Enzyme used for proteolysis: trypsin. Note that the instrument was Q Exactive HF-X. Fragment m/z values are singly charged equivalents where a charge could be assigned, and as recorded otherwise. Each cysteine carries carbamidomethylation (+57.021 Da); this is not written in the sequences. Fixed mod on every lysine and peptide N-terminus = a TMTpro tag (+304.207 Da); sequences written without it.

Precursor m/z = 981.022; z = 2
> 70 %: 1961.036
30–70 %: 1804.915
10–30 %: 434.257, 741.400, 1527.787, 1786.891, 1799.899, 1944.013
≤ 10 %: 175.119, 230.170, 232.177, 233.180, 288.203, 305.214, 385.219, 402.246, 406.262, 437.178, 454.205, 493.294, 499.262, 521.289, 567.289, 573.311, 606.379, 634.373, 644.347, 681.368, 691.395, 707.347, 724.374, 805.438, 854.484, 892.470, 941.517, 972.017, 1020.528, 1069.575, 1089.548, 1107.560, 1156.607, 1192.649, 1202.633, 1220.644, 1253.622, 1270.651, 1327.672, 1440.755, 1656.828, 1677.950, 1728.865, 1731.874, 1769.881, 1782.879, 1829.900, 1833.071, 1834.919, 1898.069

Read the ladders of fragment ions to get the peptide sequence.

At charge 2+, a precursor m/z of 981.022 gives a neutral mass of 1960.029 Da.

Starting from water plus a proton (19.018), the y series reads from the C-terminus:
y1 175.119: +156.101 = R
y2 288.203: +113.084 = L/I
y3 402.246: +114.043 = N
y5 573.311: +171.065 = a gap that fits G + N (order open)
y6 644.347: +71.036 = A
y7 741.400: +97.053 = P
y8 854.484: +113.084 = L/I
y9 941.517: +87.033 = S
y10 1069.575: +128.058 = Q
y11 1156.607: +87.032 = S
y12 1270.651: +114.044 = N
y13 1327.672: +57.021 = G
y14 1440.755: +113.083 = L/I
y15 1527.787: +87.032 = S
MH+ minus the last y ion: 433.25 = E with the terminal +304.21

b ladder as read from the N-terminus, with a proton (1.007) as the base:
b1 434.257: +433.250 = E with the terminal +304.21
b2 521.289: +87.032 = S
b3 634.373: +113.084 = L/I
b4 691.395: +57.022 = G
b5 805.438: +114.043 = N
b6 892.470: +87.032 = S
b7 1020.528: +128.058 = Q
b8 1107.560: +87.032 = S
b9 1220.644: +113.084 = L/I

Reading, N- to C-terminus: ESLGNSQSLPA[gap 171.065]NLR (unresolved stretches are given as masses). L stands for leucine or isoleucine, which have the same mass.

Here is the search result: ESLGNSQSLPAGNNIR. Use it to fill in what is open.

171.065 = GN (calculated 171.064)
Whole peptide: calculated 1960.030 Da, measured 1960.029.

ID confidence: firm
Fragment matches:
parent	1961.036
y7	741.400
b1	434.257
y15	1527.787
y13	1327.672
y1	175.119
b2	521.289
b9	1220.644
b8	1107.560
y9	941.517
y7-NH3	724.374
b3	634.373
b5	805.438
y11	1156.607
b9-H2O	1202.633
y8	854.484
b7	1020.528
y14	1440.755
b8-H2O	1089.548
cleaved tag	305.214
parent-H2O^2	972.017
y5	573.311
a1	406.262
b4	691.395
a3	606.379
y10	1069.575
b6	892.470
y12	1270.651
a9	1192.649
b14-NH3	1656.828
PAGNNI internal	567.289
y2	288.203
y3-NH3	385.219
y3	402.246
y4-NH3	499.262
y6	644.347
PAGNN internal	454.205
a2	493.294
y12-NH3	1253.622